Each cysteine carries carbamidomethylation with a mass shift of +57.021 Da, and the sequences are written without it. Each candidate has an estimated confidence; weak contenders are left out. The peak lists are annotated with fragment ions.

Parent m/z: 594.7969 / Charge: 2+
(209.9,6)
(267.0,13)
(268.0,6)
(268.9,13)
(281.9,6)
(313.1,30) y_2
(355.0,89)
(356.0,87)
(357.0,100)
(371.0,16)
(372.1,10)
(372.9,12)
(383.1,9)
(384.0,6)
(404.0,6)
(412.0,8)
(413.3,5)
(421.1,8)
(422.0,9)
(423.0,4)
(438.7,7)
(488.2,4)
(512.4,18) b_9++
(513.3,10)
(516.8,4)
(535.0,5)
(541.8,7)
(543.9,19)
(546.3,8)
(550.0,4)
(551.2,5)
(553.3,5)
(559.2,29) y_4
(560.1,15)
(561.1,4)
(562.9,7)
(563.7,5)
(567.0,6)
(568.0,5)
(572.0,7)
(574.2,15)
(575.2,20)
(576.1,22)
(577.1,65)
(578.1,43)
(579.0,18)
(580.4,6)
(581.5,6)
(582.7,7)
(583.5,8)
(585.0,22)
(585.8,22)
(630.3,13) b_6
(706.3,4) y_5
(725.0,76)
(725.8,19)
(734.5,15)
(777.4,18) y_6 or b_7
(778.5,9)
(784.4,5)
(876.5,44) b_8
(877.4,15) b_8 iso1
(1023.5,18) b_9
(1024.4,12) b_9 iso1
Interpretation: RAPSAFFVFM(ox)
Confidence in the match: 0.70

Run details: The protease here was trypsin. The fragmentation method was CID. Expect fragment mass errors of up to 0.5 m/z.